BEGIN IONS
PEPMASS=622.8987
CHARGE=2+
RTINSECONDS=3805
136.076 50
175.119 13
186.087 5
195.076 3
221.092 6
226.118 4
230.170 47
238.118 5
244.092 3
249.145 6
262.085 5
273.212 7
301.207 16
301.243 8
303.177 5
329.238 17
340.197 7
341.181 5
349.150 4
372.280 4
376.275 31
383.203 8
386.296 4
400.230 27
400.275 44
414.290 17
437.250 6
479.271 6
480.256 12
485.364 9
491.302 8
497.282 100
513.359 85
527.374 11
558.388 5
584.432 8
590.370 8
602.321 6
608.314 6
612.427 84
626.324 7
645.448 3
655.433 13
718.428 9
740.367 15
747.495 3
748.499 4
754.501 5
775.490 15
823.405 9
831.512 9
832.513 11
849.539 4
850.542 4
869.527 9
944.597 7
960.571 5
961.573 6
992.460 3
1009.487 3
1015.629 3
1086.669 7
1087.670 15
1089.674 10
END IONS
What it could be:
* [TMT6plex]-ALLQVDK[TMT6plex] - confident
PTMs: a TMT 6/10/11-plex tag on the N-terminus and a TMT 6/10/11-plex tag on K7 | Chemical formula: C51[13C]8H103N11[15N]2O15 | Calculated mass: 1243.7906 Da | Error: -6.2 ppm | Intensity explained: 23% | Protein: Transcriptional regulator ATRX homolog (XNP, Q9GQN5) | Taxon: Drosophila melanogaster
Peak identities:
230.170 tag ion
273.212 a1
301.207 b1
376.275 y1
386.296 a2
414.290 b2
491.302 y2
527.374 b3
590.370 y3
655.433 b4
718.428 y4
754.501 b5
831.512 y5
869.527 b6
944.597 y6

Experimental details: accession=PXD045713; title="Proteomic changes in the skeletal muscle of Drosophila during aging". The material is from Drosophila melanogaster. Recorded for this sample: run type: fraction series; strain: w1118; material: thorax (skeletal muscle), male; mixed conditions: age 1 week and 8 weeks; fraction: 5. Digestion enzyme: trypsin. The instrument was Orbitrap Fusion, and the fragmentation method was HCD.